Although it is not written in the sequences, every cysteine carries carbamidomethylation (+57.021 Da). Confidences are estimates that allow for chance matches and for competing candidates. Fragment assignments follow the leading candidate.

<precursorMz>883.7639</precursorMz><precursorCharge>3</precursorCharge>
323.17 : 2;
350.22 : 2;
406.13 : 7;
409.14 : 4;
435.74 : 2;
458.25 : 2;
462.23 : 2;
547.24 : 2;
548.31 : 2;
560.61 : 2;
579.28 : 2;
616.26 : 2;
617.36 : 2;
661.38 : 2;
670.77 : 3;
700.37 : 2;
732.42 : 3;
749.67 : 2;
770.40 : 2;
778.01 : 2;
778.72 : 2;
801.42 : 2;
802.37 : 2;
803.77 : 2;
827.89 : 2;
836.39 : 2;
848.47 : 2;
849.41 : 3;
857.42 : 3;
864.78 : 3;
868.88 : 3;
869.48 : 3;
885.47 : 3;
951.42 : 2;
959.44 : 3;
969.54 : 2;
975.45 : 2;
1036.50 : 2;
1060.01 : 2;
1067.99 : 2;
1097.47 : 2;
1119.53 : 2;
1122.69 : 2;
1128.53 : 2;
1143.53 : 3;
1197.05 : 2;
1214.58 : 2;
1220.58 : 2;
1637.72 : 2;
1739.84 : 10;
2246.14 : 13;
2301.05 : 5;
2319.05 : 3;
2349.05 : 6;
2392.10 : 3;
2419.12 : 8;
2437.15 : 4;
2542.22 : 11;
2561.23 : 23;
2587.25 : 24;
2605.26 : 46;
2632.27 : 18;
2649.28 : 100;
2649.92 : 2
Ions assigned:
- 548.31: y5
- 661.38: y6 +I
- 732.42: y7 +A
- 869.48: y8 +H
- 827.89: y15++
- 2437.15: y22
- 350.22: b3 +VIH
- 579.28: b5 +DN
- 959.44: b17++
- 2419.12: y22-H2O
- 1128.53: b21-H2O++
- 2649.28: precursor
Match: VIHDNFGIVEGLM(+15.99)TTVHAITATQK with a calcium ion in place of two protons (+37.947 Da) (unlocalised)
Probability correct: 40%
Observed mass: 2648.270 Da

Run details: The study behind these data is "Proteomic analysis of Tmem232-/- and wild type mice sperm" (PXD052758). Sample: Mus musculus. Digest: trypsin. The experiment used timsTOF Pro as its mass spectrometer. Note that fragments of known charge are reported as if singly charged.